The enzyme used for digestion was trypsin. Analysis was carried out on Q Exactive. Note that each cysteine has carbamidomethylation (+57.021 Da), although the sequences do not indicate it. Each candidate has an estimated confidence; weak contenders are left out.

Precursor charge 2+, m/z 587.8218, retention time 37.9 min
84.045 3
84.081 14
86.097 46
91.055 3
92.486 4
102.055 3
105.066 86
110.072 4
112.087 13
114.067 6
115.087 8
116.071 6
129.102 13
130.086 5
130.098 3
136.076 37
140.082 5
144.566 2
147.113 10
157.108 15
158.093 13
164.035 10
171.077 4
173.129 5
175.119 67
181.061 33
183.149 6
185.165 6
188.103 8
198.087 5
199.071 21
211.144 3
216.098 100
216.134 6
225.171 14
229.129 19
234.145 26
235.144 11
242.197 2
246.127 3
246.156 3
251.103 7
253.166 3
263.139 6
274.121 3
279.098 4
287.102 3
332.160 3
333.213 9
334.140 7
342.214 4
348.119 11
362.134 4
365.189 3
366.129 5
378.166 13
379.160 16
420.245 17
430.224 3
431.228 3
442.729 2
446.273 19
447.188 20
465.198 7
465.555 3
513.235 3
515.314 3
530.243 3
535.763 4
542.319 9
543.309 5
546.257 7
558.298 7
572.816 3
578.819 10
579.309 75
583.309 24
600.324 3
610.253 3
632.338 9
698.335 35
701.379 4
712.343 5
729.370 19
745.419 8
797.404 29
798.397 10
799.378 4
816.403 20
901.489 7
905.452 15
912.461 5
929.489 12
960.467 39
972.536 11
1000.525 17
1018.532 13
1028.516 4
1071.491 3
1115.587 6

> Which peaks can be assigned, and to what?
* 84.05 = imm. E-H2O
* 86.10 = imm. L/I
* 102.06 = imm. E
* 112.09 = imm. R-NH3
* 157.11 = y1-H2O
* 158.09 = y1-NH3
* 175.12 = y1
* 229.13 = y2-NH3
* 242.20 = a2
* 246.16 = y2
* 253.17 = b2-NH3
* 342.21 = y3-NH3
* 365.19 = b6^2+
* 430.22 = b3
* 446.27 = y4
* 515.31 = a4
* 543.31 = b4
* 578.82 = p-H2O^2+
* 579.31 = p-NH3^2+
* 583.31 = b5-NH3
* 600.32 = b5
* 632.34 = y6
* 701.38 = a6
* 712.34 = b6-NH3
* 729.37 = b6
* 745.42 = y7
* 798.40 = b7-H2O
* 799.38 = b7-NH3
* 816.40 = b7
* 901.49 = a8
* 905.45 = y8
* 912.46 = b8-NH3
* 929.49 = b8
* 972.54 = a9
* 1000.53 = b9
* 1018.53 = y9

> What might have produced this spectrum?
RICLGESLAR
Conf.: secure
Probably co-isolated: SQYVDYSVSK [z=2] - y1 147.11, b2 216.10, y2 234.15, y3 333.21, b3 379.16, y4 420.25, y6 698.34, y7 797.40, y8 960.47